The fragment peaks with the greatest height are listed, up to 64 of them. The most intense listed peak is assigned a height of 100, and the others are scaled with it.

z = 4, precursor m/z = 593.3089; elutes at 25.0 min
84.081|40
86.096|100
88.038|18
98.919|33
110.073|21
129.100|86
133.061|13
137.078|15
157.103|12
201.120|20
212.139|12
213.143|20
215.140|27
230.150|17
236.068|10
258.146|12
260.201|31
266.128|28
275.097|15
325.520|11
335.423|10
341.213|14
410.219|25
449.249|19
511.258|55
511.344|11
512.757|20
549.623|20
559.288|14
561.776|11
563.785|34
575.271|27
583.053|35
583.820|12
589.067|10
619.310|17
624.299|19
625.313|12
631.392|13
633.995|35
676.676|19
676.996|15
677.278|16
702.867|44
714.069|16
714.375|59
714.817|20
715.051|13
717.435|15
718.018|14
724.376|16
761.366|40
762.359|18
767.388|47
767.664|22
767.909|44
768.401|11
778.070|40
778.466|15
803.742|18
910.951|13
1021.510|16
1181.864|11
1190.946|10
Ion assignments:
* 624.299 = y5
* 761.366 = y6 +H
* 1021.510 = y8 +IF
* 511.258 = y8^2
* 702.867 = y12^2
* 767.388 = y13^2 +E
* 549.623 = y14^3 +L
* 676.676 = y17^3 +EDH
* 714.375 = y18^3 +L
* 230.150 = b2 +TK
* 724.376 = b6
* 559.288 = y9-H2O^2
* 212.139 = b2-H2O
* 410.219 = b7-H2O^2
* 341.213 = internal INI
* 84.081 = K-NH3 immonium
* 86.096 = L/I immonium
* 88.038 = D immonium
* 110.073 = H immonium
Best match: TKLEDHLEGVINIFHQYSAR (confidence 90%)
PTMs: none | Elemental formula: C106H164N30O32 | Theoretical neutral mass: 2369.2128 Da | Bonds covered: 8 of 19 | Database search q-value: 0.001 | Source protein: Protein S100 (S100A12, F6Z230) | Position in protein: 2-21 | Observed mass: 2369.206 Da | Order not fixed by the main ion series: T1-K2, E4-H6, G9-N12, I13-F14, Q16-R20

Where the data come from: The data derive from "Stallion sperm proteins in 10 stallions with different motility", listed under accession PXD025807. The analysed material came from Equus caballus. Sample details: material: spermatozoa; method: reversed-phase UHPLC, positive ESI, Q-TOF, auto MS/MS, label-free. Protease used: trypsin. Peptide fragmentation: CID.